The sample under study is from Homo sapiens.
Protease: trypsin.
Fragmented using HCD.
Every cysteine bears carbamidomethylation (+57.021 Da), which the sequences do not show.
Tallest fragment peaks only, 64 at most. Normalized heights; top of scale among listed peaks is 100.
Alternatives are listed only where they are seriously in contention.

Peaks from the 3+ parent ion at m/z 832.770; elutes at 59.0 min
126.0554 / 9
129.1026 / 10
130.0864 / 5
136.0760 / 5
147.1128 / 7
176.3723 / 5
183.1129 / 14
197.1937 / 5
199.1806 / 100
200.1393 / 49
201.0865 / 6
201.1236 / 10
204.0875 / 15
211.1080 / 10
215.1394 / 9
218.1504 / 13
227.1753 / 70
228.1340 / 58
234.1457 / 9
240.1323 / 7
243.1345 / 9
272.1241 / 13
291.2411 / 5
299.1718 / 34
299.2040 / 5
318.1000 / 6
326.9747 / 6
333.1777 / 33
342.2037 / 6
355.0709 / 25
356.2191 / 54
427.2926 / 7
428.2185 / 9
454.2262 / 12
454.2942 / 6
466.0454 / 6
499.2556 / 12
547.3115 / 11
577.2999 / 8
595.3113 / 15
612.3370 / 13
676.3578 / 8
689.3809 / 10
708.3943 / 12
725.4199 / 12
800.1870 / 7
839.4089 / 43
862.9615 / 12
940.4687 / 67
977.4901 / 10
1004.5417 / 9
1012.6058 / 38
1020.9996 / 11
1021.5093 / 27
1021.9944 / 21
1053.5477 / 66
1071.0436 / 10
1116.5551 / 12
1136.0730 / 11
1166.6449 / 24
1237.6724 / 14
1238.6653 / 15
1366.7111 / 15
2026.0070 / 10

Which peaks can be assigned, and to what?
147.1128 y1, 218.1504 y2, 333.1777 y3, 547.3115 y5, 676.3578 y6, 839.4089 y7, 940.4687 y8, 1053.5477 y9, 1166.6449 y10, 1237.6724 y11, 1366.7111 y12, 129.1026 y1-H2O, 130.0864 y1-NH3, 200.1393 y2-H2O, 201.1236 y2-NH3, 272.1241 internal AEA, 299.1718 internal NLA, 428.2185 internal NLAE, 136.0760 immonium Y, 1238.6653 y11 iso1

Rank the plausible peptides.
THAKEHKNLAEALLTYETLDAK (confidence 99%)

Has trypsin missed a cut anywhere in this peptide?
Cleavage did not occur after K4 and K7; the total is 2.

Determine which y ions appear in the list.
y1, y2, y3, y5, y6, y7, y8, y9, y10, y11 and y12.

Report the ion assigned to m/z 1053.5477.
m/z 1053.5477 = y9; the last 9 residues (LTYETLDAK), charge 1+.